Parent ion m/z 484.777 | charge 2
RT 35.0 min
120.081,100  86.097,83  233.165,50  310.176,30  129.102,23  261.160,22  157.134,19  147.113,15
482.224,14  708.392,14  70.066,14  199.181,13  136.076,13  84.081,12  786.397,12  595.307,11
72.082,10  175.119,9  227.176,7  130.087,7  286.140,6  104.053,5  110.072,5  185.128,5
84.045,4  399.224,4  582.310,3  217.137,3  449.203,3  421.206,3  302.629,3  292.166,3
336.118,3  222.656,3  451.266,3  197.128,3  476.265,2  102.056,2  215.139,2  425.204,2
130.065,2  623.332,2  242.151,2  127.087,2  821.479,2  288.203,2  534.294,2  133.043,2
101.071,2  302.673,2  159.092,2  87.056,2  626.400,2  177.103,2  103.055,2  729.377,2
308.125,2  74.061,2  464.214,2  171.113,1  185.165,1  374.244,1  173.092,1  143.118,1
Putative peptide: FLLIGDYK (prob. 99%)
Mods: none; Bonds covered: 7 of 7; Source protein: orotate phosphoribosyltransferase (EmuJ_000392000, A0A068XWX7); Location: 302-309; Protein's organism: Echinococcus multilocularis
Annotation: {"147.113": "y1+", "310.176": "y2+", "425.204": "y3+", "482.224": "y4+", "595.307": "y5+", "708.392": "y6+", "821.479": "y7+", "261.160": "b2+", "374.244": "b3+", "129.102": "y1-H2O+", "130.087": "y1-NH3+", "292.166": "y2-H2O+", "464.214": "y4-H2O+", "233.165": "a2+", "476.265": "precursor-NH3++", "143.118": "int IG-CO", "171.113": "int IG", "199.181": "int LL-CO", "227.176": "int LL", "286.140": "int IGD", "336.118": "int GDY", "399.224": "int LIGD", "449.203": "int IGDY", "84.081": "immonium K-NH3", "86.097": "immonium L/I", "120.081": "immonium F", "136.076": "immonium Y"}

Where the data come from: The sample was obtained from Echinococcus multilocularis. Protease for the digest: trypsin. Note that fragmentation was by HCD.